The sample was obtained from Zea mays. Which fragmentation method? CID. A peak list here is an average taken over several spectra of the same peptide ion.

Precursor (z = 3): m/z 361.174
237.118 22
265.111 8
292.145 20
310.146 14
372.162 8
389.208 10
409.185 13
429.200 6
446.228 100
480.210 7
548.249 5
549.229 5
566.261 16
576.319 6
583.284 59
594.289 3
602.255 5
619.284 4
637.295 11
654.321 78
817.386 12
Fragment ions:
237.118 a(2)
265.111 b(2)
292.145 y(5)^2+
372.162 int. YAH
389.208 y(3)
429.200 y(4)-NH3
446.228 y(4)
566.261 y(5)-NH3
583.284 y(5)
637.295 y(6)-NH3
654.321 y(6)
817.386 y(7)
Proposed peptides:
#1 YTYAHGVDR (confidence 99%)
Modified residues: none | Calculated mass: 1080.4989 Da | Matched intensity: 85% | Backbone bonds with an ion: 5 of 8 | Order not shown by the fragments: Y1-T2, V7-R9